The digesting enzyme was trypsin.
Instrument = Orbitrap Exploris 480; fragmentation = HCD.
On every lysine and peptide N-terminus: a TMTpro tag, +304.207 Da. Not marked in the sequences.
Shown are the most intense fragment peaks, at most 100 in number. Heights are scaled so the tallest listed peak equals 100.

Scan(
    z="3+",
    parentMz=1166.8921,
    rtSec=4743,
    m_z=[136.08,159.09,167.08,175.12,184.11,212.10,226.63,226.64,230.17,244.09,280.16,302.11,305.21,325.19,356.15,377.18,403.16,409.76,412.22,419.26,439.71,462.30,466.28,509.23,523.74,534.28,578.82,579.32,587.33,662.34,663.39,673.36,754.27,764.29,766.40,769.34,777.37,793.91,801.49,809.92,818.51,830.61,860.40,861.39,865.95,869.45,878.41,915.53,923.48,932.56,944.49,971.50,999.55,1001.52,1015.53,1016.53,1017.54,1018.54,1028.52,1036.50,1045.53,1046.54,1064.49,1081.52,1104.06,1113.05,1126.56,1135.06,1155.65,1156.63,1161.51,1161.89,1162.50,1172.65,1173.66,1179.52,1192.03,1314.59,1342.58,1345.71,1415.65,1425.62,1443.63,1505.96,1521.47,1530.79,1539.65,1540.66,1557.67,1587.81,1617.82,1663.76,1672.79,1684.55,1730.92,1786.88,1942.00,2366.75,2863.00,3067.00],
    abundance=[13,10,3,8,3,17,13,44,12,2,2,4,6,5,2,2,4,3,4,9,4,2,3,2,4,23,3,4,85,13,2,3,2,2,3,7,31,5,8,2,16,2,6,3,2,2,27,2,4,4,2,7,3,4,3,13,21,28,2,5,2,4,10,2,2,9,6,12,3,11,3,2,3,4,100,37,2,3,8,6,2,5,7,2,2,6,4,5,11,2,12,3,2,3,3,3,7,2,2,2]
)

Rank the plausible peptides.
NDQDTWDYTNPNLSGQGDPGSNPNKR
Estimated confidence: very strong, 99%

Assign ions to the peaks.
1173.66 y8, 587.33 y8++, 1179.52 b7, 777.37 b4, 878.41 b5, 534.28 b2, 212.10 int. NP, 818.51 y4, 662.34 b3, 136.08 immonium Y, 1617.82 y13, 1557.67 b10, 1156.63 y8-NH3, 1064.49 b6, 159.09 immonium W, 419.26 b1, 175.12 y1, 801.49 y4-NH3, 1342.58 b8, 1942.00 y16, 971.50 y16++, 1443.63 b9, 1345.71 y10, 860.40 b5-H2O, 1530.79 y12, 305.21 whole tag, 1036.50 a6, 1540.66 b10-H2O isotope, 325.19 int. PNL, 1425.62 b9-H2O, 579.32 y8-NH3++ isotope, 403.16 int. DTW, 1539.65 b10-H2O, 412.22 int. PNLS, 302.11 int. WD, 932.56 y5, 861.39 b5-NH3, 578.82 y8-NH3++, 1162.50 b7-NH3, 673.36 y10++, 1314.59 a8, 184.11 int. NP-CO, 1730.92 y14, 1155.65 y8-H2O, 409.76 y4++, 1161.51 b7-H2O, 915.53 y5-NH3, 1028.52 y17++, 865.95 y14++, 244.09 int. DQ, 356.15 int. PGSN, 1415.65 a9

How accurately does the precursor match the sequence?
m/z (calc) = 1166.8970; error = -4.2 ppm.